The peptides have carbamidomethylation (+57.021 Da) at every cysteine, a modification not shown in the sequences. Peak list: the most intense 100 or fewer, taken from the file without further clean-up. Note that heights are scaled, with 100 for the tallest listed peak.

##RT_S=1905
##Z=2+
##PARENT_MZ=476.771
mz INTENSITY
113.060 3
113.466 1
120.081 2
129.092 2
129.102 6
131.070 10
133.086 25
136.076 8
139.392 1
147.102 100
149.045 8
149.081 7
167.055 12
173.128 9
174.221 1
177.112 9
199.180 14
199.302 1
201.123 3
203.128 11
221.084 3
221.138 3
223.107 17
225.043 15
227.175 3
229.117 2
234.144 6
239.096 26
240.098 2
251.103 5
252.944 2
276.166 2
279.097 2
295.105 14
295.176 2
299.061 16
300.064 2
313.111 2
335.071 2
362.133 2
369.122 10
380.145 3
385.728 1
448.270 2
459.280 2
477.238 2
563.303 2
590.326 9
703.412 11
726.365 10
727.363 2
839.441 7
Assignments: y2 +SK 234.144, y5 +DTL 563.303, y6 +Y 726.365, y7 +L 839.441, b2 +IL 227.175, y1-H2O 129.102, a2 199.180, imm Y 136.076, y6 M+1 727.363
Suggested sequence: ILYDTLSK
Probability: 0.85
Next best: nothing close
PTMs: none
Theoretical neutral mass: 951.5277 Da
Explained intensity: 14%
Cleavages seen: 4 of 7

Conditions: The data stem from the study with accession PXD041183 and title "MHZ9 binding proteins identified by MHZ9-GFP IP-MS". Taxonomy: Oryza sativa. Proteins were digested with trypsin. The measurements were made on Q Exactive.